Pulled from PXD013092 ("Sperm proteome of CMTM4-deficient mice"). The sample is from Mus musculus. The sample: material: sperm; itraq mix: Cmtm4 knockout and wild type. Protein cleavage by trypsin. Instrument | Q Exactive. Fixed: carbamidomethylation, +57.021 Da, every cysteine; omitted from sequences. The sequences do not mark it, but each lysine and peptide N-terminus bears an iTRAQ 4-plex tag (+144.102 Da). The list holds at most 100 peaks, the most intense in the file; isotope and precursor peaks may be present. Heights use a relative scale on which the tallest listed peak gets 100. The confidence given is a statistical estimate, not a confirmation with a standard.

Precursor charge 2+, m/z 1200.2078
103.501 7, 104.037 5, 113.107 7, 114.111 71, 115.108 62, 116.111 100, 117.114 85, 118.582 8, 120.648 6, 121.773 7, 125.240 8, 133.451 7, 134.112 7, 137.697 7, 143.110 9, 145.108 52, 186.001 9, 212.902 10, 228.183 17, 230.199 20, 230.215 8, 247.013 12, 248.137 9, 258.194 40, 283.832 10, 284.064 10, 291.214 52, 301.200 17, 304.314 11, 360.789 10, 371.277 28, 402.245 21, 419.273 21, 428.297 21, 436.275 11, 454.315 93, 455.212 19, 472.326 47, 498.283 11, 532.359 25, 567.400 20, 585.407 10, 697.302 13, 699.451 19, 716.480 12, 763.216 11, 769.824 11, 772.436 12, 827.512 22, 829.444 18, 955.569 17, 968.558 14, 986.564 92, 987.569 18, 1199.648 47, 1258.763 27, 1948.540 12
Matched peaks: y1 +K = 291.21 | y2 +Q = 419.27 | y3 +L = 532.36 | y7 = 986.56 | y8 +K = 1258.76 | b1 +L = 258.19 | b2 +I = 371.28 | b3 +T = 472.33 | b4 +I = 585.41 | b5 +N = 699.45 | b6 +Q = 827.51 | b7 +Q = 955.57 | y2-NH3 = 402.25 | y5-H2O = 772.44 | y7-H2O = 968.56 | b3-H2O = 454.32 | b4-H2O = 567.40 | a1 = 230.20 | internal-PVEE = 455.21 | tag ion = 145.11 | reporter ion = 114.11 | reporter ion = 115.11 | reporter ion = 116.11 | reporter ion = 117.11 | y7 iso1 = 987.57
Best hit: LITINQQWKPVEELQK
Estimated confidence: firm, 99%
Other contenders: none
Molecular formula: C102[13C]9H183N26[15N]3O29
Precursor error: +2.5 ppm
Share of listed intensity explained: 73%
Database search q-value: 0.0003
Observed mass: 2398.401 Da
Order taken from the database: P10-E13